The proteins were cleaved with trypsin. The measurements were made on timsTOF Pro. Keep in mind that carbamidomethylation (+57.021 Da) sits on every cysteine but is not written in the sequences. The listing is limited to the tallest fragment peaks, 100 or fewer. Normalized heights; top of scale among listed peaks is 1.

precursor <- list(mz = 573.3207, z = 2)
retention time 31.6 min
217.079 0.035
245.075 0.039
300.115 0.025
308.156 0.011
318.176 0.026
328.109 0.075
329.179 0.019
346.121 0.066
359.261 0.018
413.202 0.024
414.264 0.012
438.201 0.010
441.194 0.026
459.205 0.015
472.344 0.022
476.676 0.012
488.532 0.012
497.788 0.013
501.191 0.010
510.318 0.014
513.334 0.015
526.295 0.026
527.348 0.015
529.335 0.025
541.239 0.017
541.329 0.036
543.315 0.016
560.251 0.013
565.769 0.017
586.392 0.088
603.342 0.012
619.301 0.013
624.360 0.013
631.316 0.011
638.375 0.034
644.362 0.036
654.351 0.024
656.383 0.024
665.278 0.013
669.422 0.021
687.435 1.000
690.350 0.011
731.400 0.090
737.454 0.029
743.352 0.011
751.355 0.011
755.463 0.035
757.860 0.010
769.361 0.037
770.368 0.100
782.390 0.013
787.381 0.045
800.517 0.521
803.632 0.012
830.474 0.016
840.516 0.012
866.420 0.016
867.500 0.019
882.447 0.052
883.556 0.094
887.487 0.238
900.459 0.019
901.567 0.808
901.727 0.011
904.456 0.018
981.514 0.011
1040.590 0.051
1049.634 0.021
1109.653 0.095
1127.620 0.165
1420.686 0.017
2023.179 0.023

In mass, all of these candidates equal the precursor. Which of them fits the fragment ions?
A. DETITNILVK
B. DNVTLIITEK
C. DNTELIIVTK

Candidate A: DETITNILVK.

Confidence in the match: confident
Annotated peaks:
y6	687.435
y8	901.567
y7	800.517
y8-H2O	883.556
y5	586.392
b3-H2O	328.109
b3	346.121
b8-H2O	882.447
b7	787.381
b2	245.075
b7-H2O	769.361
a2	217.079
b4-H2O	441.194
y4	472.344
y6-H2O	669.422
b8	900.459
internal ITN	329.179
y3	359.261
b4	459.205
b5	560.251
b9-H2O	981.514